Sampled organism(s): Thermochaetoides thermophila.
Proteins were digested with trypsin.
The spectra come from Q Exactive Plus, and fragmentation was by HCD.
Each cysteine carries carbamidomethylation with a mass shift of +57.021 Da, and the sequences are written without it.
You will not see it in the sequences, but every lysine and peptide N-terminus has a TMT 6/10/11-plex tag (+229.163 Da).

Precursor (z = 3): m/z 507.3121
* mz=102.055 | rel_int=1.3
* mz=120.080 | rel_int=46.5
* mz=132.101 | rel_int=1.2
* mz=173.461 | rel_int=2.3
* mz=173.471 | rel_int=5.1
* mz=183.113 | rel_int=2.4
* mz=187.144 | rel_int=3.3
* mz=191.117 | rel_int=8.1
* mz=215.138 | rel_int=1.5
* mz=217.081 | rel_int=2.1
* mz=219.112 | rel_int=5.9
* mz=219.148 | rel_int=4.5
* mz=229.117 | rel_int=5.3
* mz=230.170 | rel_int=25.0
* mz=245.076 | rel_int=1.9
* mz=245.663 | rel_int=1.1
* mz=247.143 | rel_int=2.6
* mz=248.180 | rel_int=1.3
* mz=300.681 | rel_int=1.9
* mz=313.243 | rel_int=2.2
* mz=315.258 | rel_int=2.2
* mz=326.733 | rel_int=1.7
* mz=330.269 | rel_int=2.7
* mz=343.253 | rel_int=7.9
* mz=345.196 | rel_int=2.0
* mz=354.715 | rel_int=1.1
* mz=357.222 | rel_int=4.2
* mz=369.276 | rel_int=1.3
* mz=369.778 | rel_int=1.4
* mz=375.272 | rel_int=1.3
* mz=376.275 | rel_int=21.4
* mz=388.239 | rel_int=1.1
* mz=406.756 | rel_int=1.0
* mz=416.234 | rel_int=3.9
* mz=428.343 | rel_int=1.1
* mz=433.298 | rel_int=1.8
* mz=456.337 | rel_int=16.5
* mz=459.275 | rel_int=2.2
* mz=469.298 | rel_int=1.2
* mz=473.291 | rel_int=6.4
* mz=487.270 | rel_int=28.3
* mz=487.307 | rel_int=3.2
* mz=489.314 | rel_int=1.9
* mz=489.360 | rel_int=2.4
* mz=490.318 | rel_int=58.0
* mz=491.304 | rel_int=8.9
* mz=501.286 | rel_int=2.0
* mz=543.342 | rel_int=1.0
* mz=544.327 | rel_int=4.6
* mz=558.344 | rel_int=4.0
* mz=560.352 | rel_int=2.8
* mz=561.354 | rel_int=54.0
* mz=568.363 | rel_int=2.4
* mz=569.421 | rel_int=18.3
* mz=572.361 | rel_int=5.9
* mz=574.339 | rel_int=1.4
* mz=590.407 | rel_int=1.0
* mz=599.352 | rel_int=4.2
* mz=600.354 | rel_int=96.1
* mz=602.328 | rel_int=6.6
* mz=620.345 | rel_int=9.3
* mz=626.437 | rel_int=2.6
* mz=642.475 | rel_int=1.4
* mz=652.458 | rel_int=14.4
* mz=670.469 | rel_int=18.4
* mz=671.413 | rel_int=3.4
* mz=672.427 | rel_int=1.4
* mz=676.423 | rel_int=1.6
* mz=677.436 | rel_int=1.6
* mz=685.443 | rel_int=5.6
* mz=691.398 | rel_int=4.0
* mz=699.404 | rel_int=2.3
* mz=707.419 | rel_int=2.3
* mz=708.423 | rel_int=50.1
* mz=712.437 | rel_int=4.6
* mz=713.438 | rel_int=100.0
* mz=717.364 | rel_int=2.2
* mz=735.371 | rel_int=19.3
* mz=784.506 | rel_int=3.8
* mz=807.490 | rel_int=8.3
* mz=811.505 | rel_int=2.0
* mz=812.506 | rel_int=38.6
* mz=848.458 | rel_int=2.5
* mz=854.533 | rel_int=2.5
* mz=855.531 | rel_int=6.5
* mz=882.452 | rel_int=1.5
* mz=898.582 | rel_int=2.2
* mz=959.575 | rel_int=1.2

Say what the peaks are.
120.080 -> immonium F | 191.117 -> internal FA-28 | 219.112 -> internal FA | 219.148 -> internal VF-28 | 230.170 -> tag ion | 245.663 -> y2^2+ | 247.143 -> internal VF | 345.196 -> b1 | 354.715 -> y4^2+ | 376.275 -> y1 | 388.239 -> a2 | 416.234 -> b2 | 459.275 -> a3 | 473.291 -> y2-17 | 487.270 -> b3 | 490.318 -> y2 | 543.342 -> y3-18 | 544.327 -> y3-17 | 561.354 -> y3 | 572.361 -> a4 | 600.354 -> b4 | 685.443 -> a5 | 691.398 -> y4-17 | 708.423 -> y4 | 713.438 -> b5 | 784.506 -> a6 | 807.490 -> y5 | 812.506 -> b6 | 959.575 -> b7

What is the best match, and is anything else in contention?
DAALLVFANK, 0.99
Further peaks fit a co-eluting peptide: LPQMFSTIK, charge 3, m/z 508.30; its peaks: 489.360 -> y2 | 568.363 -> b3 | 590.407 -> y3 | 677.436 -> y4 | 699.404 -> b4